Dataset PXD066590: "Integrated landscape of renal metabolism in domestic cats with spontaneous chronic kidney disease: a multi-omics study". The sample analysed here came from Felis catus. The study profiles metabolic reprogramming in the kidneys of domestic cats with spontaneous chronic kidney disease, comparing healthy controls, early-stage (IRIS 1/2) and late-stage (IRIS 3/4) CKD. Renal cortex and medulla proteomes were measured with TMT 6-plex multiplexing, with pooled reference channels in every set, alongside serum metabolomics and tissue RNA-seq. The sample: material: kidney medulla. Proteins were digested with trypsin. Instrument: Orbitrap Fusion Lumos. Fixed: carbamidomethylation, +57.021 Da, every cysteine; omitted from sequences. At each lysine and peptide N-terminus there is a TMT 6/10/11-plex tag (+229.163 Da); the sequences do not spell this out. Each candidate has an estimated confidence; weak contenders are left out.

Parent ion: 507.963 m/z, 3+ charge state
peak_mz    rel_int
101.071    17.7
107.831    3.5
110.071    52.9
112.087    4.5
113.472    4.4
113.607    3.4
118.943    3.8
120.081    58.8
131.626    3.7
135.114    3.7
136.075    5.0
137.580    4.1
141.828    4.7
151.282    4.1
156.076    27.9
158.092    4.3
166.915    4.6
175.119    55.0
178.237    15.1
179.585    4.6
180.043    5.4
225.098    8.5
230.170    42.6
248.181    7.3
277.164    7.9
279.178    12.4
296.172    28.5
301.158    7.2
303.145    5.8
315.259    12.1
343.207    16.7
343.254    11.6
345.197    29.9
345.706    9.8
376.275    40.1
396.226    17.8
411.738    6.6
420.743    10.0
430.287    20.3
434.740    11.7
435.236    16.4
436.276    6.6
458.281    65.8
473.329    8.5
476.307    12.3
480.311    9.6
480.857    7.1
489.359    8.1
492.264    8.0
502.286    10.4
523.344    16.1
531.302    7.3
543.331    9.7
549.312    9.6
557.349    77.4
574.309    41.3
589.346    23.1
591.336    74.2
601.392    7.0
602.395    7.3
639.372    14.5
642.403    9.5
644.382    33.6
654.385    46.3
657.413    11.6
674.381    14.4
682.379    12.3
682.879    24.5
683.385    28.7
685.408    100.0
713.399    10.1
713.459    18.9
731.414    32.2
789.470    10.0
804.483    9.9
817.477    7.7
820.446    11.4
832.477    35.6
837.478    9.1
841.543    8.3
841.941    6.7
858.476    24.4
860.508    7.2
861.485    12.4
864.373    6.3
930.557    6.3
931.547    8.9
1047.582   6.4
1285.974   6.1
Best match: DIVQFVPYRR
Confidence: confident, 99%
Modifications: only the fixed ones | Formula: C68[13C]4H113N18[15N]O17 | Calculated monoisotopic mass: 1520.8666 Da | Explained intensity: 50% | Cleavages seen: 7 of 9 | Measured neutral mass: 1520.867 Da | Order not shown by the fragments: P7-R9
Fragment ions:
| m/z | ion |
|---|---|
| 101.071 | imm Q |
| 112.087 | imm R-NH3 |
| 120.081 | imm F |
| 136.075 | imm Y |
| 158.092 | y1-NH3 |
| 175.119 | y1 |
| 230.170 | tag ion |
| 296.172 | y4(2+) |
| 345.197 | b1 |
| 345.706 | y5(2+) |
| 430.287 | a2 |
| 458.281 | b2 |
| 502.286 | precursor-NH3(3+) |
| 557.349 | b3 |
| 574.309 | y4-NH3 |
| 589.346 | y9(2+) |
| 591.336 | y4 |
| 657.413 | a4 |
| 674.381 | b9(2+) |
| 685.408 | b4 |
| 804.483 | a5 |
| 820.446 | y6-NH3 |
| 832.477 | b5 |
| 837.478 | y6 |
| 931.547 | b6 |
| 1047.582 | y8-NH3 |